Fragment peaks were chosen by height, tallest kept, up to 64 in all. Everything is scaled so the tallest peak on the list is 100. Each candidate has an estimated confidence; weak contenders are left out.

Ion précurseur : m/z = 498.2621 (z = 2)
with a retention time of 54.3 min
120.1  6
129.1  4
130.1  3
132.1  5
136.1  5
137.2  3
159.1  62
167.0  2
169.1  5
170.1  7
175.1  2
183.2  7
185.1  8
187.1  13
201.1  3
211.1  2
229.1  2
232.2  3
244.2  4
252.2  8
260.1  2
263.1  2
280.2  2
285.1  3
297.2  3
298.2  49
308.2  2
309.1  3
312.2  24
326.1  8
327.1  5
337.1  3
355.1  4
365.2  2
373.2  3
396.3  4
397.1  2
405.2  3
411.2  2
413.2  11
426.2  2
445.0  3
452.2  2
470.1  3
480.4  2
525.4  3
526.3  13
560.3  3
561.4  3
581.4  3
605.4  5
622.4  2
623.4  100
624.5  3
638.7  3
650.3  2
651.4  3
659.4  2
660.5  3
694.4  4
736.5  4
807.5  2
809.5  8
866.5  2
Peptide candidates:
1. EGWPLDIR(+10)	99%
Modified residues: a heavy SILAC label on R8
Precursor mass error: -1.5 ppm
Intensity explained: 53%
Backbone bonds with an ion: 7 of 7
Organism: Homo sapiens
Residues the ladder does not order: none
Fragment assignments:
y1 +R(+10) 185.1
y2 +I 298.2
y3 +D 413.2
y4 +L 526.3
y5 +P 623.4
y5++ 312.2
y6 +W 809.5
y7 +G 866.5
b2 +EG 187.1
b3 +W 373.2
y5-H2O 605.4
b2-H2O 169.1
b3-H2O 355.1
b4-H2O 452.2
y5 isotope 624.5

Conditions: Sampled organism(s): Homo sapiens. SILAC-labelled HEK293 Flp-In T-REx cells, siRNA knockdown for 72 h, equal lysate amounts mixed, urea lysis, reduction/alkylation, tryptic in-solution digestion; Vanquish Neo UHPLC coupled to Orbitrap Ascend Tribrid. Digested with trypsin. The instrument in this experiment was Orbitrap Ascend; ions were fragmented by HCD. Fragment tolerance: 0.5 m/z.